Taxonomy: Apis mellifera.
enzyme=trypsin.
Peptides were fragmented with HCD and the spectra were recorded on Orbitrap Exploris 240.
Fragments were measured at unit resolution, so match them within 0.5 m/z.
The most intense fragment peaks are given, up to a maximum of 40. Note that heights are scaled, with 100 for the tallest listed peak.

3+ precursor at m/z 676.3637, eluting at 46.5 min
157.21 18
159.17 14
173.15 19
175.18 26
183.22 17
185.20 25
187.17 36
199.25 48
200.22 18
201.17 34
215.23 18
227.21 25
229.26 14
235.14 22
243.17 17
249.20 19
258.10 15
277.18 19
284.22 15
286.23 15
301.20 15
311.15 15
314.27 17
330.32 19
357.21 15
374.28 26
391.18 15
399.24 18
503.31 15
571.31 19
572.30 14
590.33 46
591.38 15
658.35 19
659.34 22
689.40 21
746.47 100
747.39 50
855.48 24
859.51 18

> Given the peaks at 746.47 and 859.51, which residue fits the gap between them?
With a residue mass of 113.08, leucine or isoleucine (L/I) matches the gap of 113.04.

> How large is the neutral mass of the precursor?
2026.069 Da, which is the difference m/z − 1.00728 multiplied by 3.

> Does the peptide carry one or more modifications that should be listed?
No, none.

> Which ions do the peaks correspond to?
| m/z | ion |
|---|---|
| 175.18 | y1 |
| 199.25 | a2 |
| 227.21 | b2 |
| 284.22 | b3 |
| 286.23 | y2-NH3 |
| 374.28 | y3 |
| 503.31 | y4 |
| 590.33 | y5 |
| 591.38 | y5+i |
| 689.40 | y6 |
| 746.47 | y7 |
| 747.39 | y7+i |
| 855.48 | b9 |
| 859.51 | y8 |

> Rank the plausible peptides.
- LIGTAEAQALEAIGVSEAQR [secure]

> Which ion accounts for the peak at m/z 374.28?
m/z 374.28, ion y3, the last 3 residues (AQR), charge 1+.